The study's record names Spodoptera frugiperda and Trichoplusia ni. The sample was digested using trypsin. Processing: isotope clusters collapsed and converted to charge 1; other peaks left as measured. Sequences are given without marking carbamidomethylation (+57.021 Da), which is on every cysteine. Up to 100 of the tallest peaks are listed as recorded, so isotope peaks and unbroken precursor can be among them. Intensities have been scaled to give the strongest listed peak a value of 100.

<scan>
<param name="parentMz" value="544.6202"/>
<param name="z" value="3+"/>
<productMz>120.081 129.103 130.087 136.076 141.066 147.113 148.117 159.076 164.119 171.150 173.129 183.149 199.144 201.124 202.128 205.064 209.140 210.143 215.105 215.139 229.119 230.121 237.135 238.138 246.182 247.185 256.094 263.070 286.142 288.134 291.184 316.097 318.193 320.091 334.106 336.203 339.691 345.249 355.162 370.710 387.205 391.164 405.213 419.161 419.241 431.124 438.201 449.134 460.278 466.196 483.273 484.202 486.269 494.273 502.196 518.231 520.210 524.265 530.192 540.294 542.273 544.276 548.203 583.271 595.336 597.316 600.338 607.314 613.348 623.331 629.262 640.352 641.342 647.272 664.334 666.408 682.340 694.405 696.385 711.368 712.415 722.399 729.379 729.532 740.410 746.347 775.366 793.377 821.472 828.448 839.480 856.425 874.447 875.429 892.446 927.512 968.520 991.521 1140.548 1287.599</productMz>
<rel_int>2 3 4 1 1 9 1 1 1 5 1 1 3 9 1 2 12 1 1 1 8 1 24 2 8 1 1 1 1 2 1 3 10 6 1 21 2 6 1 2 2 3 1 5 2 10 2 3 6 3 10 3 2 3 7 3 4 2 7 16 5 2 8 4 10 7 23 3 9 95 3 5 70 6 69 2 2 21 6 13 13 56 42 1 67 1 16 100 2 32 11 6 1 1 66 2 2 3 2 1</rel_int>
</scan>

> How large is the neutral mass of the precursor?
Applying (m/z − 1.00728) × 3 yields 1630.839 Da.

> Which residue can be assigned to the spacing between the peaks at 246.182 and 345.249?
For a gap of 99.067, the match is valine (V), with residue mass 99.068.

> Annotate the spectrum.
120.081 Imm-F; 129.103 y1-18; 130.087 y1-17; 141.066 int. GT-18; 147.113 y1; 148.117 y1 13C; 159.076 int. GT; 171.150 int. VV-28; 173.129 y3^2; 199.144 int. VV; 201.124 int. TV; 202.128 int. TV 13C; 205.064 int. GM[Oxidation]; 209.140 a2; 210.143 a2 13C; 215.105 int. DV; 229.119 int. VE; 230.121 int. VE 13C; 237.135 b2; 238.138 b2 13C; 246.182 y2; 247.185 y2 13C; 263.070 int. M[Oxidation]D; 286.142 int. VEG; 316.097 int. EGM[Oxidation]-18; 318.193 b3-18; 320.091 int. GM[Oxidation]D; 334.106 int. EGM[Oxidation]; 336.203 b3; 345.249 y3; 370.710 b7^2; 405.213 int. VFGT; 419.161 int. GM[Oxidation]DV; 449.134 int. EGM[Oxidation]D; 460.278 y4; 483.273 b4; 540.294 b5; 600.338 y6-64; 607.314 y5; 613.348 a6; 623.331 b6-18; 641.342 b6; 664.334 y6; 712.415 a7; 722.399 b7-18; 729.379 y7-64; 740.410 b7; 775.366 y7-18; 793.377 y7; 821.472 b8-18; 828.448 y8-64; 839.480 b8; 892.446 y8; 927.512 y9-64; 968.520 b9; 991.521 y9; 1287.599 b12

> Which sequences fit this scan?
1) HVVFGTVVEGM[Oxidation]DVVK | 99%